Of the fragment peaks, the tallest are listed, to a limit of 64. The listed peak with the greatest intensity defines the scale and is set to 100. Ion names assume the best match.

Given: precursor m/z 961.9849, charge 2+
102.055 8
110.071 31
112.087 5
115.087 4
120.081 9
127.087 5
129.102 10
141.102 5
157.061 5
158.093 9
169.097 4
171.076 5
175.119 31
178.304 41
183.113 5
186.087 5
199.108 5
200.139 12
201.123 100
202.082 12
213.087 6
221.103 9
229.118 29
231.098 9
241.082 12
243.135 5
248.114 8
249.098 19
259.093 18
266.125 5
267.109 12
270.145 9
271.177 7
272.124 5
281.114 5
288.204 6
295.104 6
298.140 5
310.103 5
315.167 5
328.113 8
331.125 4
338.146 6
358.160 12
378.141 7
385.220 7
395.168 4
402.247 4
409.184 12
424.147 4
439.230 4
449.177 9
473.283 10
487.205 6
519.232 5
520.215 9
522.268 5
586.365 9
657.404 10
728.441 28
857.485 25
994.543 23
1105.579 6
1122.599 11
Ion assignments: 175.119 is y1, 288.204 is y2, 402.247 is y3, 473.283 is y4, 586.365 is y5, 657.404 is y6, 728.441 is y7, 857.485 is y8, 994.543 is y9, 1122.599 is y10, 229.118 is b2, 358.160 is b3, 487.205 is b4, 158.093 is y1-NH3, 271.177 is y2-NH3, 385.220 is y3-NH3, 1105.579 is y10-NH3, 201.123 is a2, 186.087 is internal AN, 202.082 is internal SN, 231.098 is internal EE-CO, 241.082 is internal EE-H2O, 243.135 is internal IE, 249.098 is internal HE-H2O, 259.093 is internal EE, 266.125 is internal QH, 267.109 is internal HE, 272.124 is internal EAA, 315.167 is internal SNI, 331.125 is internal ESN, 338.146 is internal HEA, 395.168 is internal QHE, 409.184 is internal HEAA, 102.055 is imm E, 110.071 is imm H, 112.087 is imm R-NH3
Best hit: DIEESNIQHEAALANLR - 99%
Formula: C80H131N25O30
Error: +3.1 ppm
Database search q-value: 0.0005
Observed mass: 1921.955 Da
Order not fixed by the main ion series: D1-I2, S5-I7

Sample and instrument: Species of origin: Scylla paramamosain. The sample was digested using trypsin. The fragmentation method was HCD, and the measurements were made on Orbitrap Fusion Lumos.